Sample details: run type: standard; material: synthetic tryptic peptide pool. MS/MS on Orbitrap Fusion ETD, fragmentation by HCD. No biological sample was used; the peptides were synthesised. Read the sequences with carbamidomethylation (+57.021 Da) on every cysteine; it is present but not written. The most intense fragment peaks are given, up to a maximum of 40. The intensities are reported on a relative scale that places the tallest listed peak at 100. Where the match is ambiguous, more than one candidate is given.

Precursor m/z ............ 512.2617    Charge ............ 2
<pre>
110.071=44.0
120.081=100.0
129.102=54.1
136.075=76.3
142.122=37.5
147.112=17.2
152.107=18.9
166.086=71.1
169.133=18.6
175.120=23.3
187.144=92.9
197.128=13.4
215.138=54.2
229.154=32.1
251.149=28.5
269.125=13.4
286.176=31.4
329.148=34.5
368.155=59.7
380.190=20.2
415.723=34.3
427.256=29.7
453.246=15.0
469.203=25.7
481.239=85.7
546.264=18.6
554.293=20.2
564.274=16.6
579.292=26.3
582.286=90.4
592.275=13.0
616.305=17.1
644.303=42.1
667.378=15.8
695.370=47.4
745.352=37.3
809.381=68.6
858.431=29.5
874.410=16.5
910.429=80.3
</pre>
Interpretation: LTTEHLYF
Probability correct: 99%
Modified residues: none | Elemental formula: C49H70N10O14 | Precursor error: +1.5 ppm | Matched intensity: 70% | Neutral mass: 1022.509 Da
Assigned peaks: 110.071 [H immonium] | 120.081 [F immonium] | 136.075 [Y immonium] | 166.086 [y1] | 187.144 [a2] | 197.128 [b2-18] | 215.138 [b2] | 251.149 [int. HL] | 329.148 [y2] | 368.155 [int. TEH] | 380.190 [int. EHL] | 469.203 [int. TTEH] | 481.239 [int. TEHL] | 554.293 [a5] | 564.274 [b5-18] | 579.292 [y4] | 582.286 [b5] | 667.378 [a6] | 695.370 [b6] | 809.381 [y6] | 858.431 [b7] | 910.429 [y7]